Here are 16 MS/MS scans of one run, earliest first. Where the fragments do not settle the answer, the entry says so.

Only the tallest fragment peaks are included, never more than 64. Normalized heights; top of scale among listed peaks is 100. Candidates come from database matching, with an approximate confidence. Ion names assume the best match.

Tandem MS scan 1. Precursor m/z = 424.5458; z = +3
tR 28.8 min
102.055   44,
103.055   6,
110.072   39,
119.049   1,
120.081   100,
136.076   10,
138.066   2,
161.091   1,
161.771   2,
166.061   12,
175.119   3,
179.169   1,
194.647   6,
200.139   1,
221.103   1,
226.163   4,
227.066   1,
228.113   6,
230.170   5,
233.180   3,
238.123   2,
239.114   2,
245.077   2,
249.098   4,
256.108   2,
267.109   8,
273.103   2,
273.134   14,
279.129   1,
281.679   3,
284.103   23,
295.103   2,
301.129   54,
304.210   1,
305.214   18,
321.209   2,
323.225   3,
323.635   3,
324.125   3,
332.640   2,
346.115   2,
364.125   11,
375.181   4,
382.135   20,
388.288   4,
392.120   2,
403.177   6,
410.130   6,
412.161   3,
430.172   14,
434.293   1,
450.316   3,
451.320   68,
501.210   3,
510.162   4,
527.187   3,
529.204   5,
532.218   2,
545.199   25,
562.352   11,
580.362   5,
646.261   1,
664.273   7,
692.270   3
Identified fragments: 451.320 y(1); 226.163 y(1) 2+; 580.362 y(2); 301.129 b(2); 430.172 b(3); 545.199 b(4); 273.103 b(4) 2+; 692.270 b(5); 434.293 y(1)-NH3; 562.352 y(2)-H2O; 281.679 y(2)-H2O 2+; 412.161 b(3)-H2O; 527.187 b(4)-H2O; 273.134 a(2); 664.273 a(5); 227.066 int ED-H2O; 239.114 int HE-CO; 245.077 int ED; 249.098 int HE-H2O; 267.109 int HE; 364.125 int HED-H2O; 382.135 int HED; 529.204 int HEDF; 102.055 imm. E; 110.072 imm. H; 120.081 imm. F; 136.076 imm. Y; 305.214 intact tag
Ranking:
#1 YHEDFEK(+304.21) - 95%

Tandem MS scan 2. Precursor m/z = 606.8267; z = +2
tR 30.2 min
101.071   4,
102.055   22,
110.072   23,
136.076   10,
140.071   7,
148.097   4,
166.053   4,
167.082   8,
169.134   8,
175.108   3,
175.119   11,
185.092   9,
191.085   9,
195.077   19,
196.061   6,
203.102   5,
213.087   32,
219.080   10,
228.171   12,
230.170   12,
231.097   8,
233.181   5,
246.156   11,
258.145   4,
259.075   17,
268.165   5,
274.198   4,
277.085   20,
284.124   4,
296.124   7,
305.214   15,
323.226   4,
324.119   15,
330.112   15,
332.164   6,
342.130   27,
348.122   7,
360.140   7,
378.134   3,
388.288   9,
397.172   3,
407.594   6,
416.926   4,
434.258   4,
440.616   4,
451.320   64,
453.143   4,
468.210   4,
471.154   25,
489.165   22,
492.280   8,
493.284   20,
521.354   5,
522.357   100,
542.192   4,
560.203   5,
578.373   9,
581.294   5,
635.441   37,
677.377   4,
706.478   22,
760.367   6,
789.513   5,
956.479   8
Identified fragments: 451.320 y(1); 522.357 y(2); 635.441 y(3); 706.478 y(4); 231.097 b(2); 360.140 b(3); 789.513 y(5)-CH4SO; 213.087 b(2)-H2O; 342.130 b(3)-H2O; 489.165 b(4)-H2O; 560.203 b(5)-H2O; 102.055 a(1); 203.102 a(2); 191.085 int M(+15.99)A-CO; 219.080 int M(+15.99)A; 259.075 int EM(+15.99)-H2O; 277.085 int EM(+15.99); 330.112 int EM(+15.99)A-H2O; 332.164 int M(+15.99)AL; 348.122 int EM(+15.99)A; 378.134 int TEM(+15.99); 305.214 intact tag
Ranking:
#1 ETEM(+15.99)ALAK(+304.21) - 99%

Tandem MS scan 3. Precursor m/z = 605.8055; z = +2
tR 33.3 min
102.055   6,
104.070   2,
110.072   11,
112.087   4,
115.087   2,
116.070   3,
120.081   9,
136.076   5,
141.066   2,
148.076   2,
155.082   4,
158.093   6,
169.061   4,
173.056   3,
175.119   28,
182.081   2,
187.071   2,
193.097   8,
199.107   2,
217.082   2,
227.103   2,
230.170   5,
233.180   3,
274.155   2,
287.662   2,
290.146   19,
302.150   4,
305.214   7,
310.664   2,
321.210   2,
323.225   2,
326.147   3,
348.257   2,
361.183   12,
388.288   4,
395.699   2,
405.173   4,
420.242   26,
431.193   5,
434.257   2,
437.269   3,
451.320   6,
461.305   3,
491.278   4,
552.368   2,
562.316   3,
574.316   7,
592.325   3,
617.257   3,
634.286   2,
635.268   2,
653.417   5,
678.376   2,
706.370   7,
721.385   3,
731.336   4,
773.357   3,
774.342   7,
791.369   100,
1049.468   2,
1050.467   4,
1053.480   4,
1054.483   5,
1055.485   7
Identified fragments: 175.119 y(1); 361.183 y(3); 791.369 y(7); 420.242 b(1); 574.316 b(3); 721.385 b(4); 158.093 y(1)-NH3; 773.357 y(7)-H2O; 774.342 y(7)-NH3; 155.082 int PG; 169.061 int EG-H2O; 187.071 int EG; 302.150 int PGF; 431.193 int PGFE; 617.257 int PGFEGE; 102.055 imm. E; 112.087 imm. R-NH3; 120.081 imm. F; 305.214 intact tag
Ranking:
#1 (+304.21)-DPGFEGER - 95%

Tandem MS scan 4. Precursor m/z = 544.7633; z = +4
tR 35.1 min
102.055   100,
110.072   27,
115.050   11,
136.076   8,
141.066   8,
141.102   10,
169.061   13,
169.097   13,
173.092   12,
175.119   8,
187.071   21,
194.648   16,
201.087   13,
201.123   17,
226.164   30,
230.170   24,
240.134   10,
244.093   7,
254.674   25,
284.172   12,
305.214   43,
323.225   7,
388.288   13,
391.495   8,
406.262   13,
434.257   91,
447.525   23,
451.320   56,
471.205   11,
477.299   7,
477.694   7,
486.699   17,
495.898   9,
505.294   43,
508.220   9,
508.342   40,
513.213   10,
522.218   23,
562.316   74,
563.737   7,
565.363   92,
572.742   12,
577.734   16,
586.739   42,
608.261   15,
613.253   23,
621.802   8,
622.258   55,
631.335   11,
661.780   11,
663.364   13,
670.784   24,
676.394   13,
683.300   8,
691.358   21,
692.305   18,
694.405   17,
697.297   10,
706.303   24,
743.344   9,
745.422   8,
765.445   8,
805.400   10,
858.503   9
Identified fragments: 451.320 y(1); 226.164 y(1) 2+; 508.342 y(2); 254.674 y(2) 2+; 565.363 y(3); 694.405 y(4); 765.445 y(5); 743.344 y(13) 2+; 434.257 b(1); 505.294 b(2); 562.316 b(3); 691.358 b(4); 805.400 b(6); 676.394 y(4)-H2O; 406.262 a(1); 477.299 a(2); 663.364 a(4); 115.050 int GG; 141.102 int AP-CO; 169.061 int GE-H2O; 169.097 int AP; 173.092 int AE-CO; 187.071 int GE; 201.087 int AE; 240.134 int APA; 244.093 int GEG; 102.055 imm. E; 305.214 intact tag
Ranking:
#1 (+304.21)-EAGEGGEAEAPAAEGGK(+304.21) with a calcium ion in place of two protons (+37.947 Da); the site is not settled - 90%

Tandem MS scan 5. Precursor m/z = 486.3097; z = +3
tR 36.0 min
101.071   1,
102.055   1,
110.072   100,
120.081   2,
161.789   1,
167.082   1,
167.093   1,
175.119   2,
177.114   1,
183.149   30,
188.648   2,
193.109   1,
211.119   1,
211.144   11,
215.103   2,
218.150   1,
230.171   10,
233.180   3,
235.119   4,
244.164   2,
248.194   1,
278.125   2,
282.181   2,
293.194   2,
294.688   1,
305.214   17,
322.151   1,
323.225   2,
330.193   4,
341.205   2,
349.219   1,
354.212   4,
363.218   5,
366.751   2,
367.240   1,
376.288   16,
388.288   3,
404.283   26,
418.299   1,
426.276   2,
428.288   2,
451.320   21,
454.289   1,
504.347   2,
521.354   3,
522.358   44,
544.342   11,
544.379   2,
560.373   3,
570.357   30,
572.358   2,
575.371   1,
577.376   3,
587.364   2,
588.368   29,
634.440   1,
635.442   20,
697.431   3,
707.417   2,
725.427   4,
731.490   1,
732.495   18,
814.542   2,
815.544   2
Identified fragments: 451.320 y(1); 522.358 y(2); 635.442 y(3); 732.495 y(4); 366.751 y(4) 2+; 404.283 b(1); 588.368 b(3); 725.427 b(4); 363.218 b(4) 2+; 504.347 y(2)-H2O; 570.357 b(3)-H2O; 707.417 b(4)-H2O; 354.212 b(4)-H2O 2+; 376.288 a(1); 560.373 a(3); 697.431 a(4); 183.149 int PL-CO; 211.144 int PL; 235.119 int HP; 282.181 int PLA; 322.151 int T(-18.01)TH; 110.072 imm. H; 305.214 intact tag
Ranking:
#1 (+304.21)-VT(-18.01)THPLAK(+304.21) - 60%
#2 (+304.21)-VTT(-18.01)HPLAK(+304.21) - 25%

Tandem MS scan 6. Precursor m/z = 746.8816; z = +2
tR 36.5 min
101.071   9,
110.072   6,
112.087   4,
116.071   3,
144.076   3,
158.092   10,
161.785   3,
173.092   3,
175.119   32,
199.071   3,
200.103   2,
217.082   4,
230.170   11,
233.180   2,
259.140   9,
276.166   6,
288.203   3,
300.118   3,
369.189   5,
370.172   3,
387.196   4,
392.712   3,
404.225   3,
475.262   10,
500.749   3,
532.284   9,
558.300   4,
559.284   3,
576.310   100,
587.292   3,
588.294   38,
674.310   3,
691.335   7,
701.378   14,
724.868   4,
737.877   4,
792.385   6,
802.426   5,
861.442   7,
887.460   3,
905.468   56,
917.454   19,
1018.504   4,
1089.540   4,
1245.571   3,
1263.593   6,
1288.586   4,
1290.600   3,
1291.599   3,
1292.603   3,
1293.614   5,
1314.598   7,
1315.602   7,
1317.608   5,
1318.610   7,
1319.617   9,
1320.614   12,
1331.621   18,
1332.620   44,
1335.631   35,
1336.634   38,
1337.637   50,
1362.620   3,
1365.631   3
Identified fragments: 175.119 y(1); 276.166 y(2); 404.225 y(3); 475.262 y(4); 576.310 y(5); 691.335 y(6); 792.385 y(7); 905.468 y(8); 588.294 b(3); 701.378 b(4); 802.426 b(5); 917.454 b(6); 1018.504 b(7); 1089.540 b(8); 158.092 y(1)-NH3; 259.140 y(2)-NH3; 387.196 y(3)-NH3; 558.300 y(5)-H2O; 559.284 y(5)-NH3; 674.310 y(6)-NH3; 887.460 y(8)-H2O; 737.877 prec-H2O 2+; 173.092 int TA; 199.071 int TD-H2O; 200.103 int AQ; 217.082 int TD; 101.071 imm. Q; 112.087 imm. R-NH3
Ranking:
#1 (+304.21)-D(-18.01)ADLTDTAQTR - 45%
#2 (+304.21)-DAD(-18.01)LTDTAQTR - 45%

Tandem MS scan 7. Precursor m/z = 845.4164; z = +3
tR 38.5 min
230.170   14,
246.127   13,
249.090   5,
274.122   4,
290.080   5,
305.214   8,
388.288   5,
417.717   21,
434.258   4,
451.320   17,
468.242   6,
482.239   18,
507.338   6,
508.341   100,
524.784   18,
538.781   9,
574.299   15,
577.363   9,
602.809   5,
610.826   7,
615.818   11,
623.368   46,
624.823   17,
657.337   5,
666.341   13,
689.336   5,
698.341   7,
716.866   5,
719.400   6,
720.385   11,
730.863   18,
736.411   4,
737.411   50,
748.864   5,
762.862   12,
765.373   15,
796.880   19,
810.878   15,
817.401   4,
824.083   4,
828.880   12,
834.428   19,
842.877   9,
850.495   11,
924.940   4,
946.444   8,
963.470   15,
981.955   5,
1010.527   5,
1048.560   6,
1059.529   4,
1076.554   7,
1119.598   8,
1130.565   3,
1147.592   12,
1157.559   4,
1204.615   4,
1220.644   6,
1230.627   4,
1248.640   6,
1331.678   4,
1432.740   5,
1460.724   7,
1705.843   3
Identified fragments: 451.320 y(1); 508.341 y(2); 623.368 y(3); 737.411 y(4); 850.495 y(5); 1010.527 y(6); 434.258 b(1); 719.400 b(3); 834.428 b(4); 417.717 b(4) 2+; 963.470 b(5); 482.239 b(5) 2+; 1076.554 b(6); 538.781 b(6) 2+; 1147.592 b(7); 574.299 b(7) 2+; 1248.640 b(8); 624.823 b(8) 2+; 698.341 b(9) 2+; 762.862 b(10) 2+; 842.877 b(11) 2+; 720.385 y(4)-NH3; 817.401 b(4)-NH3; 946.444 b(5)-NH3; 1059.529 b(6)-NH3; 1130.565 b(7)-NH3; 1230.627 b(8)-H2O; 615.818 b(8)-H2O 2+; 1331.678 b(9)-CH4SO; 689.336 b(9)-H2O 2+; 1460.724 b(10)-CH4SO; 1048.560 a(6); 1119.598 a(7); 1220.644 a(8); 824.083 prec-CH4SO 3+; 246.127 int C(+57.02)I-CO; 249.090 int TM(+15.99); 274.122 int C(+57.02)I; 290.080 int EC(+57.02); 305.214 intact tag
Ranking:
#1 (+304.21)-EREDEIATM(+15.99)EC(+57.02)INN(+0.98)GK(+304.21) - 99%

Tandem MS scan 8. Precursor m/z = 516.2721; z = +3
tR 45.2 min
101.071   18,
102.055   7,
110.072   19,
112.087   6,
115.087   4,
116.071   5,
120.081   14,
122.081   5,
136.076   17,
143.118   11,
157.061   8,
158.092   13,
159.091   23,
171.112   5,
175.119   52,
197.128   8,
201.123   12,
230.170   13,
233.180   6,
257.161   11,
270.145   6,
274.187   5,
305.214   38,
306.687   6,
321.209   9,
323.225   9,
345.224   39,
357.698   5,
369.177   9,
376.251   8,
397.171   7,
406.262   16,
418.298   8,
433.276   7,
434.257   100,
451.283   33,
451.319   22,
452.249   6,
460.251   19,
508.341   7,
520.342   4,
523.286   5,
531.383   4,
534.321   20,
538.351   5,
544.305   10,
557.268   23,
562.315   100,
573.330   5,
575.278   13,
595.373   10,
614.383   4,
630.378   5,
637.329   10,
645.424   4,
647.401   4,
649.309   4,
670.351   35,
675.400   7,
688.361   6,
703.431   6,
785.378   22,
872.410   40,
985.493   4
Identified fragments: -
Ranking: none found

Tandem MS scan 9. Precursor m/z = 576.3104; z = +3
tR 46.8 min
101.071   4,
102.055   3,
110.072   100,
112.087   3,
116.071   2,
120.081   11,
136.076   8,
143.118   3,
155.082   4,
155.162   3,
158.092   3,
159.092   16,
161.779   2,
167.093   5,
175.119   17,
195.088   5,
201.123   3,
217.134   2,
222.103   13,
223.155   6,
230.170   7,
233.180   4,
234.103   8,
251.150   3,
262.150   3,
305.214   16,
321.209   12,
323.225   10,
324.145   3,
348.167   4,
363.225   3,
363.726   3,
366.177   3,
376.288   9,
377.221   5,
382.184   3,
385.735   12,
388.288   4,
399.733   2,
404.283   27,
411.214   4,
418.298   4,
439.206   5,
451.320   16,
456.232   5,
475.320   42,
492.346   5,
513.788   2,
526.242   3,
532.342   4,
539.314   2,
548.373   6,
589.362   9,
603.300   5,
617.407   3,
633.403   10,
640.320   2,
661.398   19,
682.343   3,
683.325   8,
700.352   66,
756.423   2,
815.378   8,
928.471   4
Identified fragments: 175.119 y(1); 262.150 y(2); 456.232 y(4); 603.300 y(5); 700.352 y(6); 815.378 y(7); 928.471 y(8); 404.283 b(1); 475.320 b(2); 661.398 b(3); 399.733 b(4) 2+; 513.788 b(6) 2+; 158.092 y(1)-NH3; 382.184 y(3)-NH3; 439.206 y(4)-NH3; 682.343 y(6)-H2O; 683.325 y(6)-NH3; 376.288 a(1); 633.403 a(3); 167.093 int GH-CO; 195.088 int GH; 223.155 int HI-CO; 251.150 int HI; 324.145 int WH; 366.177 int HID; 526.242 int PFGHS; 110.072 imm. H; 112.087 imm. R-NH3; 120.081 imm. F; 159.092 imm. W; 305.214 intact tag
Ranking:
#1 (+304.21)-VAWHIDPFGHSR at M+1 - 99%

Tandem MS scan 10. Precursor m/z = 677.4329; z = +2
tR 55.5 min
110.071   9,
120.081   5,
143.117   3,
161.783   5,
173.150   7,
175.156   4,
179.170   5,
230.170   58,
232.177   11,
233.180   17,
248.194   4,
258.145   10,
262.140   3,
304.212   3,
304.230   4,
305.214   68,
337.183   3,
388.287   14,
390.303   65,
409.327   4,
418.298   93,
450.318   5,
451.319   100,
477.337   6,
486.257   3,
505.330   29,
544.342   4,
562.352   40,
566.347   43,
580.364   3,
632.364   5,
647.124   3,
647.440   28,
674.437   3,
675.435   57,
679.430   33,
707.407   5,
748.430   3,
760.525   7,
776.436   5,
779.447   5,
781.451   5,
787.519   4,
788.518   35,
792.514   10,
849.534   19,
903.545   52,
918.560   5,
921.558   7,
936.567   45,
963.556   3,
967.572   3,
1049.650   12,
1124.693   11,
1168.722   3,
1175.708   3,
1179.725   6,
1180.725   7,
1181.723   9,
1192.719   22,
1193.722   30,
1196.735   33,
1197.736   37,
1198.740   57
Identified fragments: 451.319 y(1); 566.347 y(2); 679.430 y(3); 792.514 y(4); 849.534 y(5); 936.567 y(6); 418.298 b(1); 505.330 b(2); 562.352 b(3); 675.435 b(4); 788.518 b(5); 903.545 b(6); 918.560 y(6)-H2O; 544.342 b(3)-H2O; 390.303 a(1); 477.337 a(2); 647.440 a(4); 760.525 a(5); 258.145 int SGI; 305.214 intact tag
Ranking:
#1 (+304.21)-LSGILDK(+304.21) - 95%

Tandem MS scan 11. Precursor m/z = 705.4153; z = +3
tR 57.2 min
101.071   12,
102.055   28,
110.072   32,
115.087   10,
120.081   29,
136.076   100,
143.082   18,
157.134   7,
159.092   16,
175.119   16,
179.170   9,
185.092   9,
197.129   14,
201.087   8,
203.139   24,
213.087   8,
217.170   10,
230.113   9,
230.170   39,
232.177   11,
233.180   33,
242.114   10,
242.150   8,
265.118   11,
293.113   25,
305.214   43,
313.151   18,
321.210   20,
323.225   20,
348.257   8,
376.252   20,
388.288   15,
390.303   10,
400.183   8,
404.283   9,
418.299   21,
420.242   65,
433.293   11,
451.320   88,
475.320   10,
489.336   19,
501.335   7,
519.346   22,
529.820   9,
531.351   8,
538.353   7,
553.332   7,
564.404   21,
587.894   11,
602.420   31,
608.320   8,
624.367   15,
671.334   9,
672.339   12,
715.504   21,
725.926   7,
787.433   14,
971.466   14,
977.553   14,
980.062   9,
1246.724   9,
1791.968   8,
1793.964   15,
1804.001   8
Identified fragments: 451.320 y(1); 420.242 b(1); 608.320 b(3); 971.466 b(6); 102.055 imm. E; 120.081 imm. F; 305.214 intact tag
Ranking:
#1 (+304.21)-N(+0.98)STFSEIFK(+304.21)K(+304.21) - 50%

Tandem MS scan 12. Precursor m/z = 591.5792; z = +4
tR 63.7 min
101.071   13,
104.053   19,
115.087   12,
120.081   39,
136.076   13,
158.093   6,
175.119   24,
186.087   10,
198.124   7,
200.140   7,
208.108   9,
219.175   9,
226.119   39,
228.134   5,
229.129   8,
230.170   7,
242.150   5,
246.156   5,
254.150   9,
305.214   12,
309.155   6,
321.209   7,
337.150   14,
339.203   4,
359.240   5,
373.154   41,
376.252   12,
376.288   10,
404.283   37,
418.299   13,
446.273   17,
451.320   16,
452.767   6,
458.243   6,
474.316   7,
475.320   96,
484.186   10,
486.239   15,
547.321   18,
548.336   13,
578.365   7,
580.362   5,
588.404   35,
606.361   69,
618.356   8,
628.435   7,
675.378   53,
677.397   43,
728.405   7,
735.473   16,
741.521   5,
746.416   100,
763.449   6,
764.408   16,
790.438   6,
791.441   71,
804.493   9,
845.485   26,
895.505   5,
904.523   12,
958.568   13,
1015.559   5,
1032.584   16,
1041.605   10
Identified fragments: 175.119 y(1); 246.156 y(2); 359.240 y(3); 446.273 y(4); 547.321 y(5); 618.356 y(6); 675.378 y(7); 746.416 y(8); 845.485 y(9); 958.568 y(10); 404.283 b(1); 475.320 b(2); 606.361 b(3); 677.397 b(4); 791.441 b(5); 904.523 b(6); 1032.584 b(7); 158.093 y(1)-NH3; 229.129 y(2)-NH3; 728.405 y(8)-H2O; 1041.605 y(11)-CH4SO; 1015.559 b(7)-NH3; 376.288 a(1); 578.365 a(3); 763.449 a(5); 186.087 int AN; 198.124 int QP-CO; 200.140 int NI-CO; 226.119 int QP; 228.134 int NI; 242.150 int IQ; 339.203 int IQP; 373.154 int PQM(+15.99); 486.239 int PQM(+15.99)L; 101.071 imm. Q; 104.053 imm. M; 305.214 intact tag
Ranking:
#1 (+304.21)-VAMANIQPQM(+15.99)LVAGATSIAR at M+1 - 98%

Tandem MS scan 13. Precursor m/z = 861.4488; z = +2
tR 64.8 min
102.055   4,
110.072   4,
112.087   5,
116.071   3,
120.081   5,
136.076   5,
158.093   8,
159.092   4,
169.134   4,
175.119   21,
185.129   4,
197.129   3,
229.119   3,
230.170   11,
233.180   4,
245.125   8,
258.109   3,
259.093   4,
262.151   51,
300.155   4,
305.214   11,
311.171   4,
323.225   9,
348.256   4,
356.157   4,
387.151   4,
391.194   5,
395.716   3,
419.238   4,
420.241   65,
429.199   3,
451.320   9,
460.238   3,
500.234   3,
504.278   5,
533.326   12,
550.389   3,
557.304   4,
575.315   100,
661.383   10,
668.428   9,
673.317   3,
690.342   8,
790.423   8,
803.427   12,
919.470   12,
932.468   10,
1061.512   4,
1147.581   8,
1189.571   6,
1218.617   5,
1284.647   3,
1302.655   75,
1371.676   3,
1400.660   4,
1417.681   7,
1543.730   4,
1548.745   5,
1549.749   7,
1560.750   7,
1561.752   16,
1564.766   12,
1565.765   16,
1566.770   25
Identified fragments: 175.119 y(1); 262.151 y(2); 391.194 y(3); 504.278 y(4); 575.315 y(5); 690.342 y(6); 803.427 y(7); 932.468 y(8); 1061.512 y(9); 1189.571 y(10); 1302.655 y(11); 420.241 b(1); 533.326 b(2); 661.383 b(3); 790.423 b(4); 919.470 b(5); 1147.581 b(7); 1218.617 b(8); 158.093 y(1)-NH3; 245.125 y(2)-NH3; 557.304 y(5)-H2O; 673.317 y(6)-NH3; 1284.647 y(11)-H2O; 185.129 int AL; 229.119 int ID; 258.109 int QE; 259.093 int EE; 300.155 int IDA; 387.151 int QEE; 429.199 int EIDA; 500.234 int LQEE; 102.055 imm. E; 112.087 imm. R-NH3; 305.214 intact tag
Ranking:
#1 (+304.21)-N(+0.98)LQEEIDALESR - 99%

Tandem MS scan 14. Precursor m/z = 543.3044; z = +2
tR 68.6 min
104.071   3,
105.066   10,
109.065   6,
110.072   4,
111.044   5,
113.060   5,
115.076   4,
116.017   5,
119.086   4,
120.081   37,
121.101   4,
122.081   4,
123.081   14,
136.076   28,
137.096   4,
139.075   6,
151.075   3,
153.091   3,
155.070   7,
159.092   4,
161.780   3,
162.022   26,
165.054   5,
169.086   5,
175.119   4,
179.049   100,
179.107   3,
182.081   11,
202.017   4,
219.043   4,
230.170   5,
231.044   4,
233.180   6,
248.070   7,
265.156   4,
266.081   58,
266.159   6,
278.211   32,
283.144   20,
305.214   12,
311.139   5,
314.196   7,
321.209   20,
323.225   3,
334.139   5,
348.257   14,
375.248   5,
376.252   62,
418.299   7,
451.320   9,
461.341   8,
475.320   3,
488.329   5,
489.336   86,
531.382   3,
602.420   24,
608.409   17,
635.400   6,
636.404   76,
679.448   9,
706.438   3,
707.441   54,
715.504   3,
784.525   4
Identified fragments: 179.049 y(1); 266.081 y(2); 376.252 b(1); 489.336 b(2); 636.404 b(3); 707.441 b(4); 248.070 y(2)-H2O; 348.257 a(1); 461.341 a(2); 608.409 a(3); 679.448 a(4); 120.081 imm. F; 305.214 intact tag
Ranking:
#1 (+304.21)-ALFAISC(+57.02) - 99%

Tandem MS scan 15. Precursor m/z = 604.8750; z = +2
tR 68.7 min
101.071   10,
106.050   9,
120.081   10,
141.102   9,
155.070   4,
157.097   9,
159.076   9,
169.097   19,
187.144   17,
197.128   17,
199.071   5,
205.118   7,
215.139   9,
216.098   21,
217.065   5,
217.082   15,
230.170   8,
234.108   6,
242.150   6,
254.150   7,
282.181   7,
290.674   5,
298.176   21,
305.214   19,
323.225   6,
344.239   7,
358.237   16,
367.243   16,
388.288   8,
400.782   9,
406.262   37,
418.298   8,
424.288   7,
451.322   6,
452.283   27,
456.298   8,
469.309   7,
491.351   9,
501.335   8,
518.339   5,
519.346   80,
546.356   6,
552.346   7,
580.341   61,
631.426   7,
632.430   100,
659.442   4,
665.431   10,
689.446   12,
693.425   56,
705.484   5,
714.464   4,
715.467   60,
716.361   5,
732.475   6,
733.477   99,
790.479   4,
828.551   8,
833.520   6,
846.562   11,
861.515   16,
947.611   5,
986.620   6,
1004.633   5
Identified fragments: 106.050 y(1); 205.118 y(2); 406.262 b(1); 519.346 b(2); 632.430 b(3); 733.477 b(4); 846.562 b(5); 947.611 b(6); 1004.633 b(7); 501.335 b(2)-H2O; 715.467 b(4)-H2O; 828.551 b(5)-H2O; 986.620 b(7)-H2O; 491.351 a(2); 705.484 a(4); 157.097 int GV; 159.076 int TG; 187.144 int LT-CO; 197.128 int LT-H2O; 215.139 int LT; 305.214 intact tag
Ranking:
#1 (+304.21)-TILTLTGVS - 99%

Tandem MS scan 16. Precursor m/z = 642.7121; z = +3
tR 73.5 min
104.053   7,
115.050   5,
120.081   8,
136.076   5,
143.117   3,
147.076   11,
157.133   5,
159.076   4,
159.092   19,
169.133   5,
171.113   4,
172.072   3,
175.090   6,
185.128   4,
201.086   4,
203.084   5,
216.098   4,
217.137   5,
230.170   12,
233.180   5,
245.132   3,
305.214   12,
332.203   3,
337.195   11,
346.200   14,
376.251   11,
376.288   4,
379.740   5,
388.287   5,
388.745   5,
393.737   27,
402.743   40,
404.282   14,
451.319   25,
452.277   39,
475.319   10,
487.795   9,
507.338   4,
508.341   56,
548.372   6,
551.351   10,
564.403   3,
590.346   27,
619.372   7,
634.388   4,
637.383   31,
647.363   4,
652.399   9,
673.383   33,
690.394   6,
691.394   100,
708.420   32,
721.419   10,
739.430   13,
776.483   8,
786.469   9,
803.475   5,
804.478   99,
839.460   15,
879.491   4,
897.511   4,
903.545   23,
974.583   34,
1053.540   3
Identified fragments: 451.319 y(1); 508.341 y(2); 637.383 y(3); 708.420 y(4); 839.460 y(5); 376.251 b(1); 475.319 b(2); 590.346 b(3); 691.394 b(4); 804.478 b(5); 903.545 b(6); 974.583 b(7); 619.372 y(3)-H2O; 346.200 y(4)-NH3 2+; 673.383 b(4)-H2O; 786.469 b(5)-H2O; 776.483 a(5); 143.117 int VA-CO; 157.133 int AI-CO; 171.113 int VA; 175.090 int MA-CO; 185.128 int AI; 201.086 int AE; 203.084 int MA; 217.137 int IM-CO; 245.132 int IM; 104.053 imm. M; 305.214 intact tag
Ranking:
#1 (+304.21)-AVDTIVAIMAEGK(+304.21) - 99%

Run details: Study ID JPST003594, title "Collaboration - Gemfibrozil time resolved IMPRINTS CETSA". The material is from Homo sapiens. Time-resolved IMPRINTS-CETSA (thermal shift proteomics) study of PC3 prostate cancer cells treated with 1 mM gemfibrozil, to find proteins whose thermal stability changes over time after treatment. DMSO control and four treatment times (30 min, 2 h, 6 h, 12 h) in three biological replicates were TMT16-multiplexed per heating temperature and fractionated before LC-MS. Sample conditions: strain: PC3; fraction: 17. Protease for the digest: trypsin. MS/MS on Q Exactive, fragmentation by HCD.